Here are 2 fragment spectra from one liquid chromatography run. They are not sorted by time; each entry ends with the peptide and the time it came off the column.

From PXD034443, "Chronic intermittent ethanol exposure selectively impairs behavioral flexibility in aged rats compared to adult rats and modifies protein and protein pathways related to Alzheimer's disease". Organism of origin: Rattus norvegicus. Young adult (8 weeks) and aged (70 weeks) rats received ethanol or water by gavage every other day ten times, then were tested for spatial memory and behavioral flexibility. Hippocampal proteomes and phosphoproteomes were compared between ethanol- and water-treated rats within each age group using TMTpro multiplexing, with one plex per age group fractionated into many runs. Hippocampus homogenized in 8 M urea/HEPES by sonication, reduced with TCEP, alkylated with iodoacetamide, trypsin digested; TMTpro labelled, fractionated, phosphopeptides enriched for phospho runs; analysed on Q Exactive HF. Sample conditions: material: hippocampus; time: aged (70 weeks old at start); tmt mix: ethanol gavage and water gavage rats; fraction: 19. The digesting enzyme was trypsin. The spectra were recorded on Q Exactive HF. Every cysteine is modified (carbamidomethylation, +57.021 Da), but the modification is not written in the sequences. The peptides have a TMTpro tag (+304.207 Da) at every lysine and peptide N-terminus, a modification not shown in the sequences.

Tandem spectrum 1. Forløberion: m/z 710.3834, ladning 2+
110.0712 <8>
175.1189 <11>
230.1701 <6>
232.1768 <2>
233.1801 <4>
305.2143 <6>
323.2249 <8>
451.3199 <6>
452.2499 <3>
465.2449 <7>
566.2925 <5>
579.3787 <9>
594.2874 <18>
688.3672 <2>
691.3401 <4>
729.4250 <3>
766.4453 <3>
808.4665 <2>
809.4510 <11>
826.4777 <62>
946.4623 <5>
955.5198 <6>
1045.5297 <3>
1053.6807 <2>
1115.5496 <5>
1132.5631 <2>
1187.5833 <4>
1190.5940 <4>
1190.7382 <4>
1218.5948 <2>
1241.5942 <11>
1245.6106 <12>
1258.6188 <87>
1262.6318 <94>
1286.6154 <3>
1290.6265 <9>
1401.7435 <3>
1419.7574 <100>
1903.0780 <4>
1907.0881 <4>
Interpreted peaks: 175.1189 = y1 +R, 729.4250 = y7, 826.4777 = y8 +P, 955.5198 = y9 +E, 465.2449 = b1 +C, 594.2874 = b2 +E, 691.3401 = b3 +P, 946.4623 = b6 +PTG, 1045.5297 = b7 +V, 1132.5631 = b8 +S, 808.4665 = y8-18, 809.4510 = y8-17, 566.2925 = a2, 1419.7574 = parent, 452.2499 = int. PPTGV, 305.2143 = whole tag
Peptide: CEPPTGVSLR 99%
Elution time: 43.6 minutes

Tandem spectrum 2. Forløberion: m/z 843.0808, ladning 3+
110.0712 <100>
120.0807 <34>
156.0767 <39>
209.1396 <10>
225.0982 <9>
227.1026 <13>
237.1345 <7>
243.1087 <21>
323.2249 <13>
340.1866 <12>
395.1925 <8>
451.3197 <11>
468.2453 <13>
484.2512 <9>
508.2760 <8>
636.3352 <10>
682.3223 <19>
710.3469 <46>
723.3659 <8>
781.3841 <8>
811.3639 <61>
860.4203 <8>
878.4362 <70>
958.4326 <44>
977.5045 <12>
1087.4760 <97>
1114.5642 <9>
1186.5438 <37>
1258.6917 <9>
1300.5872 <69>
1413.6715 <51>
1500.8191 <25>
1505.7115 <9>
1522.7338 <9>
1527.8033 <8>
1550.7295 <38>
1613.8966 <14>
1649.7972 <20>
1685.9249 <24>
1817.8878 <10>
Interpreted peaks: 156.0767 = y1 +H, 243.1087 = y2 +S, 484.2512 = y4 +LQ, 710.3469 = y6 +PE, 781.3841 = y7 +A, 878.4362 = y8 +P, 977.5045 = y9 +V, 1114.5642 = y10 +H, 682.3223 = b3 +MMD, 811.3639 = b4 +E, 958.4326 = b5 +F, 1087.4760 = b6 +E, 1186.5438 = b7 +V, 1300.5872 = b8 +N, 1413.6715 = b9 +I, 1550.7295 = b10 +H, 1649.7972 = b11 +V, 1817.8878 = b13 +PA, 225.0982 = y2-18, 860.4203 = y8-18, 1522.7338 = a10, 209.1396 = int. HV-28, 227.1026 = int. PE, 237.1345 = int. HV, 340.1866 = int. PEL, 395.1925 = int. PAPE, 468.2453 = int. PELQ, 508.2760 = int. PAPEL, 636.3352 = int. PAPELQ, 110.0712 = imm H, 120.0807 = imm F
Peptide: MMDEFEVNIHVPAPELQSH 99%
Elution time: 85.1 minutes